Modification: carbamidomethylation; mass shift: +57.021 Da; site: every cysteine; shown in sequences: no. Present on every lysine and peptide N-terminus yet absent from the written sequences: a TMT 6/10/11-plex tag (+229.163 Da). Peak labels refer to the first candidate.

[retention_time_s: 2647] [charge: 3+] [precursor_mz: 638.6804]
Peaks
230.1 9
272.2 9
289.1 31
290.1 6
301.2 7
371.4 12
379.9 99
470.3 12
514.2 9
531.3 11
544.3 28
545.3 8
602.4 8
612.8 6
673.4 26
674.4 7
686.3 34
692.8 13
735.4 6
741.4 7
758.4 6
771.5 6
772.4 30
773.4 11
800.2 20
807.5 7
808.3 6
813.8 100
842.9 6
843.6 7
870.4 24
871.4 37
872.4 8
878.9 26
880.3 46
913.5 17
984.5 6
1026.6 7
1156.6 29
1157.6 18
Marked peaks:
mz,ion
289.1,y2
531.3,y4
758.4,y6
379.9,y6²⁺
686.3,y12²⁺
807.5,y15²⁺
301.2,b1
544.3,b4
673.4,b5
772.4,b6
871.4,b7
984.5,b8
1156.6,b10
692.8,b12²⁺
813.8,b14²⁺
870.4,b15²⁺
272.2,y2-NH3
741.4,y6-NH3
913.5,y8-NH3
1026.6,y9-NH3
545.3,b4 iso1
674.4,b5 iso1
773.4,b6 iso1
872.4,b7 iso1
1157.6,b10 iso1
Proposed peptides:
- AAGDEVVLGDARLENR [99%]
Formula: C77[13C]4H137N24[15N]O28; Monoisotopic mass: 1913.0169 Da; Precursor error: +1.3 ppm; Bonds covered: 10 of 15; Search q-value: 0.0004; Source protein: RmlD-like substrate binding domain-containing protein (PCAL00307_LOCUS3268, A0A7S3ZMC1); Location: 29-44; Organism: Pelagomonas calceolata; Measured neutral mass: 1913.019 Da

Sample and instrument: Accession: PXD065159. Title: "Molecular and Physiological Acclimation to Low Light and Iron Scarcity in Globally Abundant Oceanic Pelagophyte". The analysed material came from Pelagomonas calceolata. Sample conditions: strain: CCMP1756; material: cells; medium: Aquil synthetic seawater; mixed conditions: iron replete, deplete and resupply at high and low light, day and night, plus pooled reference; fraction: 9. Digestion: trypsin. Spectra were acquired by CID fragmentation; the instrument was LTQ Orbitrap Velos. MS2 resolution: low (0.5 m/z tolerance).